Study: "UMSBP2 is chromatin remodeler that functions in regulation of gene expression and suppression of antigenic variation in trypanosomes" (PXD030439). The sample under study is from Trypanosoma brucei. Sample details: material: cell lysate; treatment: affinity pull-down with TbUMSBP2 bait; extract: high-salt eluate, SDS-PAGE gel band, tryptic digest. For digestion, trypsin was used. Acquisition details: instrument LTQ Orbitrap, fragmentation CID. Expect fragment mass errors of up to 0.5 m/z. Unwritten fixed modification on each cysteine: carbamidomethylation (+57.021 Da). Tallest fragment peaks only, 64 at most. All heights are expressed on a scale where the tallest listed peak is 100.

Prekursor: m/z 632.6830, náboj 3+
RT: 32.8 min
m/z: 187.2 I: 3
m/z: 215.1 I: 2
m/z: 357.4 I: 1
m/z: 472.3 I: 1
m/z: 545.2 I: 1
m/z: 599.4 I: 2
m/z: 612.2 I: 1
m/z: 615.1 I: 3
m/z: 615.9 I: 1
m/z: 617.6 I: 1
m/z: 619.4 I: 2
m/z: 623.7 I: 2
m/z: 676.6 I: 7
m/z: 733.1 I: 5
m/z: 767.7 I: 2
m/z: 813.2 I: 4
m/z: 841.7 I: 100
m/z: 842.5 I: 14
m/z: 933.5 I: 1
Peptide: TIGCLPVANIENLKPEK
Assignment confidence: 0.90
Chemical formula: C83H142N22O26S; Explained intensity: 77%; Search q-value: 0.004; From protein: T-complex protein 1 subunit delta (Tb10.70.7050, Q38CD4); Observed mass: 1895.027 Da
Ion assignments: 841.7 y15++, 676.6 y12++, 733.1 y13++, 813.2 y14++, 215.1 b2+